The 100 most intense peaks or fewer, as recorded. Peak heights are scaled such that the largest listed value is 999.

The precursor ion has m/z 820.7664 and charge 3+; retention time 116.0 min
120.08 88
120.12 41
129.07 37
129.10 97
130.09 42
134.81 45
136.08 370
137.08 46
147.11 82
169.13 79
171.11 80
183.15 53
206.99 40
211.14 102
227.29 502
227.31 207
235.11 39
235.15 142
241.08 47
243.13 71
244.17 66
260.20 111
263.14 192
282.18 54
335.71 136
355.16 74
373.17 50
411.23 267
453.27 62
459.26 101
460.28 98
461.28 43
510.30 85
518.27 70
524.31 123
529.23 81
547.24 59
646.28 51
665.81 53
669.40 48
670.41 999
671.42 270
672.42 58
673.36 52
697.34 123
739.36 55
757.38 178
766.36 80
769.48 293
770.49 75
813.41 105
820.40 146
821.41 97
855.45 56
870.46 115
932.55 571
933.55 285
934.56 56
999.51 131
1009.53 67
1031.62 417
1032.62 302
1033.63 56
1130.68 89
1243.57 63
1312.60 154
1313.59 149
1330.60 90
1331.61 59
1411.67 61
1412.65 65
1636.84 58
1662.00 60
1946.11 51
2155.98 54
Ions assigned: 129.10 y1-H2O; 130.09 y1-NH3; 136.08 imm(Y); 137.08 imm(Y) M+1; 147.11 y1; 171.11 b2; 183.15 int. PL-CO; 211.14 int. PL; 235.15 int. VY-CO; 243.13 int. LE; 260.20 y2; 263.14 int. VY; 282.18 int. PIA; 335.71 y6++; 355.16 b4-H2O; 373.17 b4; 411.23 int. PIAE; 453.27 int. PLLE; 459.26 int. VYVP; 460.28 y4; 461.28 y4 M+1; 524.31 int. PIAEI; 529.23 b6-H2O; 547.24 b6; 670.41 y6; 671.42 y6 M+1; 672.42 y6 M+2; 697.34 int. PLLEED; 739.36 b8-H2O; 757.38 b8; 769.48 y7; 770.49 y7 M+1; 870.46 b9; 932.55 y8; 933.55 y8 M+1; 934.56 y8 M+2; 999.51 b10; 1031.62 y9; 1032.62 y9 M+1; 1033.63 y9 M+2; 1130.68 y10; 1243.57 b12; 1312.60 b13-H2O; 1313.59 b13-H2O M+1; 1330.60 b13; 1331.61 b13 M+1; 1411.67 b14-H2O; 1412.65 b14-NH3
Hits: {"LGN(deam)SSSPLLEEDSVVYVPIAEIK": 0.95}
Elemental formula: C110H178N24O39
Calculated mass: 2459.2683 Da
Precursor error: +3.7 ppm
Backbone bonds with an ion: 15 of 22
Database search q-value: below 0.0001
Residues the ladder does not order: L1-G2, N3-S4, P7-L8, E11-D12, P18-I19, A20-E21

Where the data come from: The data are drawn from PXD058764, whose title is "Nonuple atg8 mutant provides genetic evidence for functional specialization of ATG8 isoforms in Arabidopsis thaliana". The sample under study is from Arabidopsis thaliana. Proteins were digested with trypsin. Spectra from Orbitrap Exploris 480, fragmentation method HCD.